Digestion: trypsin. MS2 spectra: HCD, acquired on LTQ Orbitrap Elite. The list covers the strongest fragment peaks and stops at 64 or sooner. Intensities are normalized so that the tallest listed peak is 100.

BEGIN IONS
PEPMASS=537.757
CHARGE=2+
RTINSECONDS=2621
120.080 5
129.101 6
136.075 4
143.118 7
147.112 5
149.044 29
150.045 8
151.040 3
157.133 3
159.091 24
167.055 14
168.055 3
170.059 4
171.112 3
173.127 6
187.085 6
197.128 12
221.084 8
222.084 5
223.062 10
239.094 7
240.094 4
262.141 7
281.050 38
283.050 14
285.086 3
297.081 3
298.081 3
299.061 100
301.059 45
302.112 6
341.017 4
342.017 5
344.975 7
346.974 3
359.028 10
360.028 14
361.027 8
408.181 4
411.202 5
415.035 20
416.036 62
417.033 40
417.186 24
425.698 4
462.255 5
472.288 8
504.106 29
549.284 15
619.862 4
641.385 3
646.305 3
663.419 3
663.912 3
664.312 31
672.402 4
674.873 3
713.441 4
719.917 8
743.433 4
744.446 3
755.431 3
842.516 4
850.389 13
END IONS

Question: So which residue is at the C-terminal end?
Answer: K, that is, lysine.

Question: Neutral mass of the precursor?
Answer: Mass (neutral) 1073.499 Da, computed as (m/z − 1.00728) × 2.

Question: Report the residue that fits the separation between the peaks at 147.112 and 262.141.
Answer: Here the gap is 115.029, a match for aspartate (D) with its residue mass of 115.027.

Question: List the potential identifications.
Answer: [-17.0265]-QIWDSSLDK
Conf.: confident

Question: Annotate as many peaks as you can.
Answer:
  129.101 y1-H2O
  147.112 y1
  159.091 imm. W
  197.128 a2
  262.141 y2
  411.202 b3
  417.186 y7-NH3^2
  425.698 y7^2
  462.255 y4
  549.284 y5
  646.305 y6-H2O
  664.312 y6
  850.389 y7

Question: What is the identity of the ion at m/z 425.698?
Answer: mz=425.698; ion=y7^2; description=the last 7 residues (WDSSLDK), charge 2+

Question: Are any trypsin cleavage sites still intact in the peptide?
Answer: Missed sites: 0.

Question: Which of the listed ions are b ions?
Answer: b3.

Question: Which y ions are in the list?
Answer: y1, y2, y4, y5, y6 and y7.